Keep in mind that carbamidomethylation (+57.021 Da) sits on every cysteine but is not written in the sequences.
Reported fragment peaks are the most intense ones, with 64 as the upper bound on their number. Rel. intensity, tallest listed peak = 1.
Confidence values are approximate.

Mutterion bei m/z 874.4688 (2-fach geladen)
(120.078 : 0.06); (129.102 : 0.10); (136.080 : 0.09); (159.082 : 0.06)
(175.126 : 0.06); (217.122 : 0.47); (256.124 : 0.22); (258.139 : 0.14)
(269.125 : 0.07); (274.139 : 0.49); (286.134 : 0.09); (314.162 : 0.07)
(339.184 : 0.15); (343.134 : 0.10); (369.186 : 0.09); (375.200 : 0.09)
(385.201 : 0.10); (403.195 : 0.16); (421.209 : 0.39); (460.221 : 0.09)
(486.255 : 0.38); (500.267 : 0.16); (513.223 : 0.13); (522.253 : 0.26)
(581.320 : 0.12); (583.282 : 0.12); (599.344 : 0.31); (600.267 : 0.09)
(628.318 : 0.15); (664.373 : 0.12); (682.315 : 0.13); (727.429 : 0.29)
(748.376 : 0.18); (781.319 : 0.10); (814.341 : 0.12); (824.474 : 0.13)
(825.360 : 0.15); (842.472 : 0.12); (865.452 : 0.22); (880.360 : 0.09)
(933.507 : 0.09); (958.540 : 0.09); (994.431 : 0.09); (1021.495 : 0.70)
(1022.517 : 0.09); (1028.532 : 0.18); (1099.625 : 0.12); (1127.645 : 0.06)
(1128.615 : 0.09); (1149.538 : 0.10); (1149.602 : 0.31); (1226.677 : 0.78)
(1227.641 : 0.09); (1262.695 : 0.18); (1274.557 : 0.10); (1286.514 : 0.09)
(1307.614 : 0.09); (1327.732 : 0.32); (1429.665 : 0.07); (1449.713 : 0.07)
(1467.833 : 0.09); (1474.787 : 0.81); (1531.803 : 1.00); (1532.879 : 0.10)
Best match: VETGVIKPGM(ox)VVTFGPT
Estimated confidence: 0.80
Close rivals: VETGVIKP(ox)GMVVTFGPT (confidence 0.20)
The doubt is over which residue is modified.
Neutral mass: 1746.923 Da
Marked peaks (top candidate):
1531.803  b15+
1474.787  b14+
1226.677  b12+
1021.495  y10+
274.139  y3+
217.122  y2+
421.209  y4+
486.255  b5+
1327.732  b13+
1149.602  y11+
599.344  b6+
727.429  b7+
522.253  y5+
865.452  precursor-H2O++
256.124  y3-H2O+
1262.695  y12+
1028.532  b10+
403.195  y4-H2O+
824.474  b8+
581.320  b6-H2O+
664.373  b13++
842.472  precursor-CH4SO++
120.078  immonium F

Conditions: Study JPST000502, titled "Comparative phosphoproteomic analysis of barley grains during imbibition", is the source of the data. The study asks how after-ripening, which reduces grain dormancy, changes phosphosignaling in barley embryos during water imbibition. Freshly harvested and after-ripened half-grains were imbibed for 0, 1, 3 and 10 h, and the phosphoproteomes of the dissected embryos were compared. The sample: organism: Hordeum vulgare; strain: Golden Promise; material: embryo; extract: phosphopeptide enrichment (HAMMOC, titania). Proteins were subjected to digestion with trypsin. Instrument used: TripleTOF 5600.